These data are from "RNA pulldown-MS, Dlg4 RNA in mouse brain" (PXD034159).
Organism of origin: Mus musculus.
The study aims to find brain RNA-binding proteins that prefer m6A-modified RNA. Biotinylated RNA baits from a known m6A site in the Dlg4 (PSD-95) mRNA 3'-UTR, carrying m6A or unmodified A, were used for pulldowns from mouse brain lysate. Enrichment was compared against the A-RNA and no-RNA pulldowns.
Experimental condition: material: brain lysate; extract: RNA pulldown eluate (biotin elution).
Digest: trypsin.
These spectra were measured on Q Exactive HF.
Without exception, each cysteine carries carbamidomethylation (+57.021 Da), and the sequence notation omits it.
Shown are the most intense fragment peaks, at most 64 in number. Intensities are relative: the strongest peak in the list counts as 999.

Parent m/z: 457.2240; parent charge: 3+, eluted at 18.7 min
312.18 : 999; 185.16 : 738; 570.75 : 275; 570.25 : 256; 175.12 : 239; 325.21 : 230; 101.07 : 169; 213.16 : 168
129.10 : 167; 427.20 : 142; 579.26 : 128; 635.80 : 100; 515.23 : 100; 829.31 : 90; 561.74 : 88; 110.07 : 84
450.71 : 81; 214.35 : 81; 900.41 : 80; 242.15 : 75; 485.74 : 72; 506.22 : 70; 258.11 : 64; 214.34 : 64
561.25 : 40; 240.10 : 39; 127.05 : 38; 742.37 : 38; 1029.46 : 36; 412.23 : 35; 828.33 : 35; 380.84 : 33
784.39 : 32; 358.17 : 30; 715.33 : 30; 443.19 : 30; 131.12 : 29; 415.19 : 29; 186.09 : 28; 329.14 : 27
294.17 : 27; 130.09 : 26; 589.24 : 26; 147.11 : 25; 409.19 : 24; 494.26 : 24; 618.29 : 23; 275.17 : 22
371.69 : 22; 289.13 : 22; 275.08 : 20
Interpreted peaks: 175.12 = y1+; 312.18 = y2+; 427.20 = y3+; 715.33 = y5+; 358.17 = y5++; 415.19 = y6++; 900.41 = y7+; 450.71 = y7++; 1029.46 = y8+; 515.23 = y8++; 579.26 = y9++; 635.80 = y10++; 213.16 = b2+; 294.17 = y2-H2O+; 409.19 = y3-H2O+; 506.22 = y8-H2O++; 570.25 = y9-H2O++; 570.75 = y9-NH3++; 185.16 = a2+; 186.09 = int(AN); 240.10 = int(QE-H2O); 242.15 = int(LQ); 258.11 = int(QE); 275.08 = int(NC); 289.13 = int(CK); 329.14 = int(QEA); 443.19 = int(QEAN); 101.07 = immonium Q; 110.07 = immonium H
Peptide: VLQEANCKN[Deamidated]HR
Conf.: very strong
Other candidates: none close
Calculated mass: 1368.6568 Da | Precursor error: -4.9 ppm | Backbone bonds with an ion: 9 of 10 | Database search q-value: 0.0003 | Protein match: Coronin-2B (Coro2b, Q8BH44) | Protein positions: 214-224 | Stretches of unproven order: C7-K8